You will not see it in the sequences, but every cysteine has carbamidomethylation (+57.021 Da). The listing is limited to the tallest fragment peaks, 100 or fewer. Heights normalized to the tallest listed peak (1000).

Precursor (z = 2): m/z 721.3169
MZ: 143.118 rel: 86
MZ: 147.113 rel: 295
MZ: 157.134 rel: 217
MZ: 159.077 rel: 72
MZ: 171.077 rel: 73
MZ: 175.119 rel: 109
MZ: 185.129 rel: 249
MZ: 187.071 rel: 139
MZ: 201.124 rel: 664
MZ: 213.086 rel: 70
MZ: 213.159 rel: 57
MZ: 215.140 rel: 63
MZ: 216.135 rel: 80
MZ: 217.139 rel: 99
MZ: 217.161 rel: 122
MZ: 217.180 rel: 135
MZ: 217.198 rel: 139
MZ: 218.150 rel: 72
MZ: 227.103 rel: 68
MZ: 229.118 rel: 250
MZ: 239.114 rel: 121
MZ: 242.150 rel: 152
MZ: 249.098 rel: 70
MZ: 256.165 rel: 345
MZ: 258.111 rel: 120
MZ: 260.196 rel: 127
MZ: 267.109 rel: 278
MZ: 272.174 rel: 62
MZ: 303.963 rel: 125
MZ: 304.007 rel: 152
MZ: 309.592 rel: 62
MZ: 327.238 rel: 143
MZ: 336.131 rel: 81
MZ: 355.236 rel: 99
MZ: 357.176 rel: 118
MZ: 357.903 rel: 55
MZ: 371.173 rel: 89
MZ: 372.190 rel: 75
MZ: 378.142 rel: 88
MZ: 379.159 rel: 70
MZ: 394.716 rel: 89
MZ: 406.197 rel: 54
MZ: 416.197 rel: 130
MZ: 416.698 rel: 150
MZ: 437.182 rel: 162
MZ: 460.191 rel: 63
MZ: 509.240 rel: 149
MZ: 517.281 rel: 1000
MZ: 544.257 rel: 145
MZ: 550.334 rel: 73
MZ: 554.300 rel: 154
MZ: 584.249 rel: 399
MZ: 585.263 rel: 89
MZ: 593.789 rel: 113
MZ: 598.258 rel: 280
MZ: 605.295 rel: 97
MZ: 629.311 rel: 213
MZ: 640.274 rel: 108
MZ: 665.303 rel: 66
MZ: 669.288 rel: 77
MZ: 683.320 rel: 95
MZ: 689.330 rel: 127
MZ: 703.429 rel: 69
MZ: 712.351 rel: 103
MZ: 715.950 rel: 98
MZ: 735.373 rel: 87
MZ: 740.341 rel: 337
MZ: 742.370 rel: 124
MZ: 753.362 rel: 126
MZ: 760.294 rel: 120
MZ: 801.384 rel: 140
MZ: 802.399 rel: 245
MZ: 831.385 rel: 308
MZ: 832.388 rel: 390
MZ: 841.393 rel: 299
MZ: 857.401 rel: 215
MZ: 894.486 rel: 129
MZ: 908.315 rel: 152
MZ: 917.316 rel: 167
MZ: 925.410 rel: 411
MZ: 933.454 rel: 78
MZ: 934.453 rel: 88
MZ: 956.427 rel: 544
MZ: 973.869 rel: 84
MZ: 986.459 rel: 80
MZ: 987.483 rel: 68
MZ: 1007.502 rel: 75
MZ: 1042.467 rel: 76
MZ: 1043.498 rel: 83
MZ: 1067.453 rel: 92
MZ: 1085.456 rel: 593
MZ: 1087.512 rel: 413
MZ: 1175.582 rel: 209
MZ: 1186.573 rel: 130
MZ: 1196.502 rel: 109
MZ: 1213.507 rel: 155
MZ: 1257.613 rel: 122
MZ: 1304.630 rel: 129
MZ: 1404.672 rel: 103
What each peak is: no assignments
Sequences that fit: not identified
Precursor neutral mass: 1440.619 Da

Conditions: Sample source (organism): Bos taurus. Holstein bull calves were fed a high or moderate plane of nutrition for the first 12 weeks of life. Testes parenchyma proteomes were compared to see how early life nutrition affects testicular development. Sample details: material: testes parenchyma. The digesting enzyme was trypsin. For these measurements the instrument was Q Exactive and fragmentation was done by HCD.